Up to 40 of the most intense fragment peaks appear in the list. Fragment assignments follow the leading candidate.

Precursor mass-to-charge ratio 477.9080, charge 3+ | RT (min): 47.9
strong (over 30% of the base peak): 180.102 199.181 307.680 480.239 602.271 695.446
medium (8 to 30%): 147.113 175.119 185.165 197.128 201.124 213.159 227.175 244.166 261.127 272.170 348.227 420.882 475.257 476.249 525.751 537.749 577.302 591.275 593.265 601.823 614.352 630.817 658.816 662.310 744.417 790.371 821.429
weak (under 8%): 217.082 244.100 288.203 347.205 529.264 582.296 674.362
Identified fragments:
y1	175.119
y3	347.205
y4	476.249
y5	591.275
y6	662.310
y8	790.371
b5	529.264
Leading candidate: AQSELLGAADEATR [90%]
PTMs: none; Chemical formula: C58H98N18O24; Explained intensity: 12%; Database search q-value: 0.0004; Protein match: ATP synthase F(1) complex subunit delta, mitochondrial (ATP5F1D, P05630); Organism: Bos taurus; Measured neutral mass: 1430.702 Da; Order not fixed by the main ion series: A1-L5, G7-A8, A12-T13

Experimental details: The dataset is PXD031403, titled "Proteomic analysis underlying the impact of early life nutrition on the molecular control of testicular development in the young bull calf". Biological source: Bos taurus. Experimental condition: material: testes parenchyma. The digest was prepared with trypsin. The measurements used Q Exactive as the mass spectrometer and HCD for fragmentation.